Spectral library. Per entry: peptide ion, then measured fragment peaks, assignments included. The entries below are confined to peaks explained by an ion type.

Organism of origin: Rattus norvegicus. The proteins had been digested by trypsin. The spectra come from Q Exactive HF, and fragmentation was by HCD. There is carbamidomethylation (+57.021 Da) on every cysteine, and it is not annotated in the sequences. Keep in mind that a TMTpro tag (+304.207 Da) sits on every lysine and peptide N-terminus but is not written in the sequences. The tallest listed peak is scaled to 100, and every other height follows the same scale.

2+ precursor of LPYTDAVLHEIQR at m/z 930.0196
136.076 16 Y immonium
158.092 5 y1-NH3
175.119 25 y1
303.178 7 y2
305.214 96 tag ion
362.182 5 internal-LHE-H2O
380.193 18 internal-LHE
390.304 89 a1
416.262 19 y3
418.299 100 b1
421.254 4 internal-AVLH
477.198 9 internal-PYTD
508.252 5 internal-HEIQ
545.304 6 y4
548.235 10 internal-PYTDA
647.303 10 internal-PYTDAV
665.335 7 y5-NH3
678.417 4 b3
682.364 13 y5
795.448 10 y6
965.554 48 y8
1064.593 4 b7
1080.576 6 y9
1177.674 5 b8
1181.627 5 y10
1424.717 4 y12-NH3
1441.744 42 y12
Estimated probability: 99%

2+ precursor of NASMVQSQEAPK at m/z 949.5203
216.098 4 internal-QS
228.135 3 internal-VQ
258.109 2 internal-QE
305.215 24 tag ion
345.141 3 internal-SQE
391.263 5 a1
419.258 31 b1
451.321 20 y1
462.300 8 a2
473.199 2 internal-QSQE
490.295 21 b2
530.364 3 y2-H2O
548.374 100 y2
549.332 4 a3
559.316 7 b3-H2O
577.328 35 b3
619.411 18 y3
680.372 15 a4
690.358 9 b4-H2O
691.342 2 b4-NH3
708.368 47 b4
730.443 3 y4-H2O
748.452 5 y4
779.443 7 a5
807.436 30 b5
859.484 3 y5-NH3
907.499 2 a6
918.474 2 b6-NH3
935.495 21 b6
963.543 7 y6
1004.515 2 b7-H2O
1022.526 5 b7
1073.588 2 y7-H2O
1074.575 2 y7-NH3
1091.602 3 y7
1122.587 2 a8
1132.572 4 b8-H2O
1150.583 6 b8
1251.631 2 a9
1261.607 2 b9-H2O
1262.604 8 b9-NH3
1279.629 11 b9
1350.668 5 b10
Estimated probability: 99%

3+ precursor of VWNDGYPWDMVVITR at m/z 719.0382
136.076 100 Y immonium
158.092 4 y1-NH3
159.092 24 W immonium
175.119 24 y1
199.144 2 internal-VV
203.121 2 internal-MV-CO
215.139 4 internal-IT
219.080 2 internal-DM-CO
230.077 4 internal-ND
231.116 5 internal-MV
247.075 7 internal-DM
256.144 22 internal-PW-CO
259.140 9 y2-NH3
276.166 8 y2
284.139 15 internal-PW
302.113 6 internal-WD
305.214 27 tag ion
330.184 4 internal-MVV
346.143 12 internal-DMV
372.224 5 y3-NH3
376.288 27 a1
389.250 9 y3
399.166 44 internal-PWD
404.283 79 b1
416.157 2 internal-WND
433.154 5 internal-WDM
445.211 5 internal-DMVV
488.319 15 y4
501.757 2 y8-NH3(2+)
530.207 11 internal-PWDM
532.223 2 internal-WDMV
562.369 4 a2
587.388 12 y5
590.362 19 b2
629.276 7 internal-PWDMV
704.405 8 b3
728.343 3 internal-PWDMVV
819.432 20 b4
833.455 37 y7
876.454 31 b5
1011.522 8 a6
1019.534 22 y8
1039.516 5 b6
1116.587 31 y9
Estimated probability: 99%

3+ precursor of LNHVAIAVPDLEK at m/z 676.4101
143.118 3 internal-VA-CO
157.134 2 internal-AI-CO
171.113 3 internal-VA
185.092 4 internal-PD-CO
185.129 3 internal-AI
213.087 12 internal-PD
256.166 1 internal-AIA
305.214 12 tag ion
326.171 4 internal-PDL
326.199 2 b3-H2O(2+)
326.691 2 b3-NH3(2+)
335.204 100 b3(2+)
375.734 1 b4-H2O(2+)
376.224 3 b4-NH3(2+)
384.738 49 b4(2+)
390.304 3 a1
411.744 4 b5-NH3(2+)
418.299 9 b1
420.257 77 b5(2+)
451.320 27 y1
455.213 1 internal-PDLE
476.799 9 b6(2+)
504.347 2 a2
512.318 2 b7(2+)
532.342 56 b2
562.353 3 y2-H2O
580.363 9 y2
641.406 6 a3
652.374 3 b3-NH3
669.401 29 b3
693.447 9 y3
740.474 2 a4
768.470 5 b4
808.474 6 y4
839.507 4 b5
905.527 17 y5
952.592 2 b6
Estimated probability: 99%